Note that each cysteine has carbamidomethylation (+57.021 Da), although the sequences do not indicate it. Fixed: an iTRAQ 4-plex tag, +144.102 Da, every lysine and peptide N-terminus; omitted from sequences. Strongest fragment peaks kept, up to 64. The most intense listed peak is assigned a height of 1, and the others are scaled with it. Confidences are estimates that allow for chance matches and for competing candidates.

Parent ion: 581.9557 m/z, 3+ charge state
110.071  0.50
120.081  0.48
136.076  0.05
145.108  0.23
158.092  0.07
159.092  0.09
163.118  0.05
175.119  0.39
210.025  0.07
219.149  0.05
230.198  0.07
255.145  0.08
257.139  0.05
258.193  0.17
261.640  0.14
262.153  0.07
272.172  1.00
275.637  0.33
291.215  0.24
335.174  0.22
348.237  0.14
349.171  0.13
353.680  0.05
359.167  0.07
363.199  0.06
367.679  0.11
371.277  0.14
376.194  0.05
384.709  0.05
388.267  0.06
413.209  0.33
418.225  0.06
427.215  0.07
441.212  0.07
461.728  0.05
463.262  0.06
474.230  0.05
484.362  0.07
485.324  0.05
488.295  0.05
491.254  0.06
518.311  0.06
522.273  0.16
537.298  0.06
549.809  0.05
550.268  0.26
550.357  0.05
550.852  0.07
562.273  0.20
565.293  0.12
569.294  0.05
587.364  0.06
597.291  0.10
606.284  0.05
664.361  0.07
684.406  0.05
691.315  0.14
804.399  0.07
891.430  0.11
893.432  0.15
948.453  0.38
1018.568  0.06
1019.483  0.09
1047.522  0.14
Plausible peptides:
1. MHHFVGSLEWNSR - 0.99
Mods: only the fixed ones
Chemical formula: C75[13C]3H114N23[15N]O20S
Error: +1.1 ppm
Backbone bonds with an ion: 11 of 12
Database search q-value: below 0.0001
From protein: Phospholipid-transporting ATPase IK (Atp8b3, Q6UQ17)
Taxon: Mus musculus
Observed mass: 1742.845 Da
Residues whose order the peaks leave open: M1-H2
Peak labels: 110.071 [imm(H)], 120.081 [imm(F)], 145.108 [whole tag], 158.092 [y1-NH3], 159.092 [imm(W)], 175.119 [y1], 262.153 [y2], 275.637 [b3(2+)], 349.171 [b4(2+)], 359.167 [y3-NH3], 376.194 [y3], 413.209 [b2], 427.215 [b6(2+)], 461.728 [b7-H2O(2+)], 522.273 [a3], 550.268 [b3], 562.273 [y4], 691.315 [y5], 804.399 [y6], 891.430 [y7], 948.453 [y8], 1047.522 [y9]

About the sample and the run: Taxon: Mus musculus. Experimental condition: material: sperm; itraq mix: Cmtm4 knockout and wild type. Protein cleavage by trypsin. MS/MS acquired on Q Exactive.